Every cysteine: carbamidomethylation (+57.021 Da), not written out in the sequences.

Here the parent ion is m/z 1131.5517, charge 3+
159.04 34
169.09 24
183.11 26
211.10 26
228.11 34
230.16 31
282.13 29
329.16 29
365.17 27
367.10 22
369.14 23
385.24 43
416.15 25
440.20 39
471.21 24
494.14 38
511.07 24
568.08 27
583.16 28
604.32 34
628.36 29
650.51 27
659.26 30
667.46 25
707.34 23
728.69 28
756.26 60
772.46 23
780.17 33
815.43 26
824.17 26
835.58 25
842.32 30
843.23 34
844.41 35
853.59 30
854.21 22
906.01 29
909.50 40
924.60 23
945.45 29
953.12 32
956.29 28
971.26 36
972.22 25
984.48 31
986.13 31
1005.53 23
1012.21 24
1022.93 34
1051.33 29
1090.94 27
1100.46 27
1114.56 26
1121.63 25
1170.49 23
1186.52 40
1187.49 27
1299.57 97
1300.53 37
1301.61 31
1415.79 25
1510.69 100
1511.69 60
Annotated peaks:
* 1510.69 = y14+
* 1299.57 = b11+
* 1511.69 = y14+ iso1
* 1186.52 = b10+
* 909.50 = b8+
* 494.14 = b4+
* 1300.53 = b11+ iso1
* 659.26 = y12++
* 1187.49 = b10+ iso1
* 650.51 = b11++
* 707.34 = y13++
Call: HDQIASQEYNIPIATSLPPNYLSFQDSASGK with an M+1 precursor
Estimated probability: 35%

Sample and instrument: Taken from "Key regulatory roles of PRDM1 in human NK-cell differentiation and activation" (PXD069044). Origin (species): Homo sapiens. Digestion was done with trypsin. For these measurements the instrument was Orbitrap Fusion Lumos and fragmentation was done by HCD. The fragment scans are low resolution (about ±0.5 m/z).